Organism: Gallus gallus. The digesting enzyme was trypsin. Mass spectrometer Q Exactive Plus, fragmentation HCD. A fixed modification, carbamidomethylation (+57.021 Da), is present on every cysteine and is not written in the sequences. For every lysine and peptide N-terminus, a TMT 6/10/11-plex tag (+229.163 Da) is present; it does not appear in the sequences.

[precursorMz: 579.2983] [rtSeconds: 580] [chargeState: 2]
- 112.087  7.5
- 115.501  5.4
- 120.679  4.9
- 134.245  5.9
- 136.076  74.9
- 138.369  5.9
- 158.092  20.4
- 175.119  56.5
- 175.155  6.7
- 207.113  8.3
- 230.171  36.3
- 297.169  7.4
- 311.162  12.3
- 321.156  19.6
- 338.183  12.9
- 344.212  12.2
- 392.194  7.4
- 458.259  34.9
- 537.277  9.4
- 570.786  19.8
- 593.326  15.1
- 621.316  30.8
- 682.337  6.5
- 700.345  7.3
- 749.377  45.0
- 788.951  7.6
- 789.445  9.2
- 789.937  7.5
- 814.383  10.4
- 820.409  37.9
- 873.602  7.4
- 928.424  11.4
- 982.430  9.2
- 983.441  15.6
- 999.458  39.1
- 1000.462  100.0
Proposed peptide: NNYQAYR, 99%
Modified residues: only the fixed ones; Chemical formula: C48[13C]4H77N14[15N]O15; Calculated monoisotopic mass: 1156.5828 Da; Error: -0.7 ppm; Bond coverage: 6 of 6
Labelled peaks: 175.119 [y1], 338.183 [y2], 537.277 [y4], 700.345 [y5], 814.383 [y6], 344.212 [b1], 458.259 [b2], 621.316 [b3], 749.377 [b4], 820.409 [b5], 158.092 [y1-NH3], 321.156 [y2-NH3], 392.194 [y3-NH3], 593.326 [a3], 570.786 [prec-NH3²⁺], 112.087 [Imm-R-NH3], 136.076 [Imm-Y], 230.171 [tag ion]